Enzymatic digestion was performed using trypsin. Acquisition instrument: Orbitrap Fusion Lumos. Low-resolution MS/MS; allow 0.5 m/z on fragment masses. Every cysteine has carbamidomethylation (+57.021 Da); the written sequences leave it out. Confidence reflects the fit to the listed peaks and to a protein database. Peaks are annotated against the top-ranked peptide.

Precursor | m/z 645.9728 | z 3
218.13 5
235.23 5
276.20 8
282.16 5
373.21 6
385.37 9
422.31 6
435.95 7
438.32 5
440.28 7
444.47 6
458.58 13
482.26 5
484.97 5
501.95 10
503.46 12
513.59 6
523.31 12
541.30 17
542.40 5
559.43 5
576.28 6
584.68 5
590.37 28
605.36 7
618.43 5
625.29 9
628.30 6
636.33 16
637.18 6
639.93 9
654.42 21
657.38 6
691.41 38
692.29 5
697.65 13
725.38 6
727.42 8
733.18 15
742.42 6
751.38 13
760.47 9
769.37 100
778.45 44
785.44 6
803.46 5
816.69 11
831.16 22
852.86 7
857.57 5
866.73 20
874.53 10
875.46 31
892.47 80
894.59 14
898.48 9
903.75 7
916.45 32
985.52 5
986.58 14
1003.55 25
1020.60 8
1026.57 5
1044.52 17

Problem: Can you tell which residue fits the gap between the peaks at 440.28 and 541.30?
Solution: Difference 101.02, in line with threonine (T) (residue mass 101.05).

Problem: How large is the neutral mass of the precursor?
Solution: 1934.897 Da, the result of (m/z minus 1.00728) times 3.

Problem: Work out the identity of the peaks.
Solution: 769.37 [b8] | 892.47 [y9] | 778.45 [y8] | 691.41 [y7] | 916.45 [b9] | 875.46 [y9-NH3] | 590.37 [y6] | 1003.55 [y10-NH3] | 654.42 [b7] | 1044.52 [b10] | 541.30 [b6] | 636.33 [b7-H2O] | 751.38 [b8-H2O] | 458.58 [b9++] | 503.46 [y5] | 501.95 [y10-H2O++] | 760.47 [y8-H2O] | 385.37 [b8++] | 898.48 [b9-H2O] | 1020.60 [y10] | 440.28 [b5] | 637.18 [b7-H2O isotope] | 422.31 [b5-H2O] | 218.13 [y2] | 542.40 [b6 isotope] | 692.29 [y7 isotope] | 1026.57 [b10-H2O] | 282.16 [b3]

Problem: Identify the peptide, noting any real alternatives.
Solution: GSHSATLDFQNSTSGEVAK
Posterior probability: 99%
Not ruled out: n/a

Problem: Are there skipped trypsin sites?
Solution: No site was missed.

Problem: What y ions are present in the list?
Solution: y2, y5, y6, y7, y8, y9 and y10.